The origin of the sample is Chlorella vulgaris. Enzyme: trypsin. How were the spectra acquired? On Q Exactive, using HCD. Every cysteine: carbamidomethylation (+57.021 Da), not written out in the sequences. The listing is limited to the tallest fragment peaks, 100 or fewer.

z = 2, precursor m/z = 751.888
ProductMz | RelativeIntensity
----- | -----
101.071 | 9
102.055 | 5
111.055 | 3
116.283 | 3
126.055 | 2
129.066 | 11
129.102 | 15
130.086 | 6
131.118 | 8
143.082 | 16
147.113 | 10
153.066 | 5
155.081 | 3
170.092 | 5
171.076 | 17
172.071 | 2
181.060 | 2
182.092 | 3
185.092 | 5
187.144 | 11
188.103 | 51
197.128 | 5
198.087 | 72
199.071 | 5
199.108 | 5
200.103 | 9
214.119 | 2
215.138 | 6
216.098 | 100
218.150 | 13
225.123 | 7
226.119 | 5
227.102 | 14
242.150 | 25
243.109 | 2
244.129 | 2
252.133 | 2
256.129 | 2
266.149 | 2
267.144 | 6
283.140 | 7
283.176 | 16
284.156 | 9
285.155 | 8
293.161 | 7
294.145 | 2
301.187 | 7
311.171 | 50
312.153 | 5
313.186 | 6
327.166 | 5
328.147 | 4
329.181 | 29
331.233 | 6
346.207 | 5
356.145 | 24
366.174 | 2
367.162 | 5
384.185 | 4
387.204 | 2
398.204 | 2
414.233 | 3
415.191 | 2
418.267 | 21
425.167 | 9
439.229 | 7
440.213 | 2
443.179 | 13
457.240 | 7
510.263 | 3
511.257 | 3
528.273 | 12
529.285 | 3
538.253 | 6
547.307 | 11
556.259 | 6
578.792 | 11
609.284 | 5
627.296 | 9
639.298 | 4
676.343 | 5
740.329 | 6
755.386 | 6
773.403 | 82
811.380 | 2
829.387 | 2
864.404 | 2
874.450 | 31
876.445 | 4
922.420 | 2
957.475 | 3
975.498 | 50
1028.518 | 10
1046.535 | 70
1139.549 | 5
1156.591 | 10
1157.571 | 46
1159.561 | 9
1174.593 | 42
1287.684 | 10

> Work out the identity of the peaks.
{"101.071": "imm(Q)", "102.055": "imm(E)", "129.102": "y1-H2O", "130.086": "y1-NH3", "147.113": "y1", "187.144": "internal TI-CO", "188.103": "a2", "197.128": "internal TI-H2O", "198.087": "b2-H2O", "199.071": "b2-NH3", "199.108": "internal TP", "200.103": "internal QA", "215.138": "internal TI", "216.098": "b2", "218.150": "y2", "227.102": "internal PE", "242.150": "internal IQ", "301.187": "a3", "311.171": "b3-H2O", "312.153": "b3-NH3", "313.186": "internal IQA", "328.147": "internal TPE", "329.181": "b3", "331.233": "y3", "356.145": "internal PEE", "387.204": "y7++", "414.233": "internal TIQA", "418.267": "y4", "439.229": "b4-H2O", "440.213": "b4-NH3", "443.179": "internal PEES", "457.240": "b4", "510.263": "b5-H2O", "528.273": "b5", "547.307": "y5", "556.259": "internal PEESL", "578.792": "y11-H2O++", "627.296": "internal PEESLA", "755.386": "y7-H2O", "773.403": "y7", "874.450": "y8", "975.498": "y9", "1028.518": "y10-H2O", "1046.535": "y10", "1156.591": "y11-H2O", "1157.571": "y11-NH3", "1174.593": "y11", "1287.684": "y12"}

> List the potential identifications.
NTIQATTPEESLAK
Match confidence: 0.99

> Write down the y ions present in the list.
y1, y2, y3, y4, y5, y7, y8, y9, y10, y11 and y12.

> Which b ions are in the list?
b2, b3, b4 and b5.

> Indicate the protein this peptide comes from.
Uncharacterized protein (D9Q98_008086, A0A9D4TG05), residues 113 to 126.

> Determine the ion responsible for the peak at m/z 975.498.
m/z 975.498 is y9: the last 9 residues (TTPEESLAK), charge 1+.